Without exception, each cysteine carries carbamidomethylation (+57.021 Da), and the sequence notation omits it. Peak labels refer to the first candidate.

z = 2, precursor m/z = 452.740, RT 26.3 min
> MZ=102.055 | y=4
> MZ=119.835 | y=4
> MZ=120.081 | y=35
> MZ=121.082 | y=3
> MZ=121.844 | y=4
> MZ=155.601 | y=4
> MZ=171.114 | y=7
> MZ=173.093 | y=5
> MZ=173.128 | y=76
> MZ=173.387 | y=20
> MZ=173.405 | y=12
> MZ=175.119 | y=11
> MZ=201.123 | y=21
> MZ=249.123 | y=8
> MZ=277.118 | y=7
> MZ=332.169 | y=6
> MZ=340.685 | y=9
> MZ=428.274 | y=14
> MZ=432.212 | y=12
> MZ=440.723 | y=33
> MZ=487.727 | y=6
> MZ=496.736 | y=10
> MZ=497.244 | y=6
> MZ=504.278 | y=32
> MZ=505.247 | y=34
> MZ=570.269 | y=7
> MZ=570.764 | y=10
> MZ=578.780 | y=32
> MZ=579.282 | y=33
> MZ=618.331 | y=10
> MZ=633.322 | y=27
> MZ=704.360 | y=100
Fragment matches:
ion	m/z
y1 +R	175.12
y4 +SLE	504.28
y5 +E	633.32
y6 +A	704.36
b2 +SL	201.12
a2	173.13
imm. E	102.06
Ranked matches:
* SLAESLER: near certain
Intensity explained: 45%
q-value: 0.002
Source protein: ATP synthase subunit delta (atpD2, A0A0D8FWA4)
Location: 198-205
Organism: Ferrimicrobium acidiphilum
Observed mass: 903.465 Da
Stretches of unproven order: S1-L2, S5-E7

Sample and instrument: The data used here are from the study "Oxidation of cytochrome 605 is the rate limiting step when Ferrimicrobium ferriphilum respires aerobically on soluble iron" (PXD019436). organism=Ferrimicrobium acidiphilum DSM 19497. Conditions of this sample: run type: fraction series; strain: DSM 19497; material: cells; fraction: basic reverse phase fraction 03. Protein cleavage by trypsin. The mass spectrometer used was Orbitrap Fusion, with HCD as the fragmentation method.